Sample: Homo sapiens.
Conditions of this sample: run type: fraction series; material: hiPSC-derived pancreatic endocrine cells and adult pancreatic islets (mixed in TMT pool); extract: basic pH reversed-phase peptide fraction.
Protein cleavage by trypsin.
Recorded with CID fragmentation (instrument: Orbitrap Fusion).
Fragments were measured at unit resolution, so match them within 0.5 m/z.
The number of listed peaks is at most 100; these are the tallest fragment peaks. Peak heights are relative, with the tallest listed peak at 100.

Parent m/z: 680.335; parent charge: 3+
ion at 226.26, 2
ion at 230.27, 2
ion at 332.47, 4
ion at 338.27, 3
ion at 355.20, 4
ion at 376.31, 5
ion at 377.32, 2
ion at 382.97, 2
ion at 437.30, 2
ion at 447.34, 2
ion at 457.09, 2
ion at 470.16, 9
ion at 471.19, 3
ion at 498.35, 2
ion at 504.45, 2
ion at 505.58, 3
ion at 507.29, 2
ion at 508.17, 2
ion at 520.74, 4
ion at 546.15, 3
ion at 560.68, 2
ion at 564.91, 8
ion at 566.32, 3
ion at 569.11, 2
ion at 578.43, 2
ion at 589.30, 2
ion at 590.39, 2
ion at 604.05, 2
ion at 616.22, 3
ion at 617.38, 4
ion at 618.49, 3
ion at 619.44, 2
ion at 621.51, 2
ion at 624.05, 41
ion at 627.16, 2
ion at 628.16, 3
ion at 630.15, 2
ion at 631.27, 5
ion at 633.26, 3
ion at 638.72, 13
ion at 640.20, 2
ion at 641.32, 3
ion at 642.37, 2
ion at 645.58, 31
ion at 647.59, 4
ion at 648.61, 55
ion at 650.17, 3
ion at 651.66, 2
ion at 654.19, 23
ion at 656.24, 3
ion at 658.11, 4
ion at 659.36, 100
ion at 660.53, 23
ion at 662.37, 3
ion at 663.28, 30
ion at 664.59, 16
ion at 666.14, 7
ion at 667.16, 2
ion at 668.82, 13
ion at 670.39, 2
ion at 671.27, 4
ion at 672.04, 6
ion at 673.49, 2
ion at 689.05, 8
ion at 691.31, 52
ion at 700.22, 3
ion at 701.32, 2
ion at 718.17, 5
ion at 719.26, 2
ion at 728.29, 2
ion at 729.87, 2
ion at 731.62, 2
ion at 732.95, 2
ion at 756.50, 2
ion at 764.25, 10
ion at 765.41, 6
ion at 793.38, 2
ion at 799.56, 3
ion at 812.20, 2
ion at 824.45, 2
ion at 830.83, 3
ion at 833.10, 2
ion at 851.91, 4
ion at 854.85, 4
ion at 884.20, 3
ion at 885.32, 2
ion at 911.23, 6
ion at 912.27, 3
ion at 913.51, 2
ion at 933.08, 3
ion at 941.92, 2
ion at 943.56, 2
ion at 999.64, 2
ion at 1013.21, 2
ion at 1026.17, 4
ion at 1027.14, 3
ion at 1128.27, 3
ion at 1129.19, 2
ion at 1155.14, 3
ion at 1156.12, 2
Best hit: (tmt)-NDSIPQEDFTPEVYR
Certainty: very high
Modifications: a TMT 6/10/11-plex tag on the N-terminus; Formula: C87[13C]4H136N21[15N]O31; Bond coverage: 7 of 14; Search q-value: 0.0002; Protein match: 1-phosphatidylinositol 4,5-bisphosphate phosphodiesterase beta-1 (PLCB1, Q9NQ66); Location: 199-213; Observed mass: 2037.983 Da
Peak labels:
  437.30 y3 +VYR
  566.32 y4 +E
  663.28 y5 +P
  764.25 y6 +T
  911.23 y7 +F
  691.31 y11++
  546.15 b3 +(tmt)-NDS
  659.36 b4 +I
  564.91 b8++
  638.72 b9++ +F
  689.05 b10++ +T
  641.32 b4-H2O
  660.53 b4 13C
  765.41 y6 13C
  912.27 y7 13C